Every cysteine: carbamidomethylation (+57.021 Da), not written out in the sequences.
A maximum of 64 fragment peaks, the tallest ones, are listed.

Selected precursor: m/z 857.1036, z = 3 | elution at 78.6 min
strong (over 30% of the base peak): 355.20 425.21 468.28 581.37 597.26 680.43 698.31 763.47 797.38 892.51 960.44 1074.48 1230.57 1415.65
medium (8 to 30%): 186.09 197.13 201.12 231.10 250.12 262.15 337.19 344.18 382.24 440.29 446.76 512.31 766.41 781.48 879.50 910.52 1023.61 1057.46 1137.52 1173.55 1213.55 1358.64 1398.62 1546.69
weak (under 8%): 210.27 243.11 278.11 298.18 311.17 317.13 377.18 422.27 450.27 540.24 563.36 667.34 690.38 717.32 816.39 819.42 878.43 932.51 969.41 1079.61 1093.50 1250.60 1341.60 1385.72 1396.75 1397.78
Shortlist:
* [+26.0157]-LGTGLLVTELMGQGVNYVTGDYSR: 85%
Precursor mass error: -0.2 ppm; Intensity explained: 87%; Bond coverage: 21 of 23; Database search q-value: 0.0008; Organism: Cupriavidus necator; Order taken from the database: L1-G2, S23-R24
Annotated peaks: 186.09 = int. GQ | 197.13 = b2 | 201.12 = int. VT | 231.10 = int. TE | 243.11 = int. GQG | 250.12 = int. NY-CO | 262.15 = y2 | 278.11 = int. NY | 298.18 = b3 | 317.13 = int. MGQ | 337.19 = b4-H2O | 344.18 = int. TEL | 355.20 = b4 | 377.18 = int. VNY | 425.21 = y3 | 440.29 = a5 | 450.27 = b5-H2O | 468.28 = b5 | 540.24 = y4 | 563.36 = b6-H2O | 581.37 = b6 | 597.26 = y5 | 680.43 = b7 | 698.31 = y6 | 763.47 = b8-H2O | 781.48 = b8 | 797.38 = y7 | 892.51 = b9-H2O | 910.52 = b9 | 960.44 = y8 | 1023.61 = b10 | 1057.46 = y9-NH3 | 1074.48 = y9 | 1173.55 = y10 | 1213.55 = y11-NH3 | 1230.57 = y11 | 1341.60 = y12-NH3 | 1358.64 = y12 | 1396.75 = b14 | 1398.62 = y13-NH3 | 1415.65 = y13 | 1546.69 = y14

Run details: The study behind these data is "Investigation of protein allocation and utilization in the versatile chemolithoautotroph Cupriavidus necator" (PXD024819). Sample organism: Cupriavidus necator H16. Proteins were digested with trypsin. Peptides were fragmented with HCD and the spectra were recorded on Q Exactive HF.